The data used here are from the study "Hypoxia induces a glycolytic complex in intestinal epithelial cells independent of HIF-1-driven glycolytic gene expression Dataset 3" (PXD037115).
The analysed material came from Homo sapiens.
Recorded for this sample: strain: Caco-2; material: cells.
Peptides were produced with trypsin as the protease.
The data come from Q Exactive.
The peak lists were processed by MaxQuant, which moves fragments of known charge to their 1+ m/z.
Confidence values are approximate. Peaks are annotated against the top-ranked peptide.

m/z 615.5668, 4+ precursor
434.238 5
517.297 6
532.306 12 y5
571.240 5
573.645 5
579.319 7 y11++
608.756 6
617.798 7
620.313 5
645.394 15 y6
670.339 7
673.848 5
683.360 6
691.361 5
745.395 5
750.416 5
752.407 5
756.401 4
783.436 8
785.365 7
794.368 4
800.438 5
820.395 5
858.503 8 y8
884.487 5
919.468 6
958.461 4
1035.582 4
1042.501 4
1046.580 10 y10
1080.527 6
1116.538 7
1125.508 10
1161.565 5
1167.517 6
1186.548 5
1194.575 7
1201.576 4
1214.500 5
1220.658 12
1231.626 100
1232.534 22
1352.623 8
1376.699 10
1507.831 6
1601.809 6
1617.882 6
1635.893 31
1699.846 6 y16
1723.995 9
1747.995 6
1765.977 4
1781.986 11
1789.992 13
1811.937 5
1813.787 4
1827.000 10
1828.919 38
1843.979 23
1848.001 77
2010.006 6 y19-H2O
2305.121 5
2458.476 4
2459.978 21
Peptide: NGFIQSLKDDPSQ[Ammonia-loss]STNVLGEAKK
P(correct): 25%
Alternatives: NGFIQ[Ammonia-loss]SLKDDPSQSTNVLGEAKK (prob. 5%); N[Ammonia-loss]GFIQSLKDDPSQSTNVLGEAKK (prob. 5%); none of these (prob. 65%)
The site of the modification is ambiguous.